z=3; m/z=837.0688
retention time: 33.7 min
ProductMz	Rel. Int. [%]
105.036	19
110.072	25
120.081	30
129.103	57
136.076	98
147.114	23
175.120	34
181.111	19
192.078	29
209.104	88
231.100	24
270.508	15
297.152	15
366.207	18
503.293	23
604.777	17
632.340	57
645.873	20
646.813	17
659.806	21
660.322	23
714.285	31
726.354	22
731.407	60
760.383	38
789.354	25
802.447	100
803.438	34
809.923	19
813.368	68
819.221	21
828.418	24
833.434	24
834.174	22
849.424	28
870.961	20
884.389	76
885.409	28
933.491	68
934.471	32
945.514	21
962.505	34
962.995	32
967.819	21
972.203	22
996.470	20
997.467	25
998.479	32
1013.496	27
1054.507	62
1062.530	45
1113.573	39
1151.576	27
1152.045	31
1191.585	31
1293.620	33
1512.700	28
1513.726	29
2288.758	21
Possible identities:
* AHNFDEVALGYTEEMAVEEAKR - 99%
Chemical formula: C108H165N29O38S
Precursor error: +10.1 ppm
Bonds covered: 15 of 21
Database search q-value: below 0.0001
Species: Acididesulfobacillus acetoxydans
Residues the ladder does not order: A1-H2, N3-E6, E19-K21
Peak assignments: 110.072 -> imm(H), 120.081 -> imm(F), 136.076 -> imm(Y), 175.120 -> y1, 181.111 -> a2, 209.104 -> b2, 231.100 -> internal TE, 366.207 -> y6^2, 503.293 -> y4, 632.340 -> y5, 646.813 -> y11^2, 659.806 -> b12^2, 714.285 -> b6, 731.407 -> y6, 802.447 -> y7, 813.368 -> b7, 884.389 -> b8, 933.491 -> y8, 997.467 -> b9, 998.479 -> b9 iso1, 1054.507 -> b10, 1062.530 -> y9, 1191.585 -> y10, 1512.700 -> y13

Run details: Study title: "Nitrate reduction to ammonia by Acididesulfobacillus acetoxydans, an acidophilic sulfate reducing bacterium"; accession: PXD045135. This sample is of Acididesulfobacillus acetoxydans origin. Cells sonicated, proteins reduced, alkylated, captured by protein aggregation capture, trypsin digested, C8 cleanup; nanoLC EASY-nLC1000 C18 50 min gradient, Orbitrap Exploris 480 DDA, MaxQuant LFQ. Experimental condition: strain: DSM 29876; material: cells; medium: anoxic basal medium with glycerol and yeast extract; time: mid-exponential phase; treatment: nitrate as electron acceptor (20 mM nitrate). Proteins were proteolysed with trypsin. The fragmentation method was HCD, and the measurements were made on Orbitrap Exploris 480.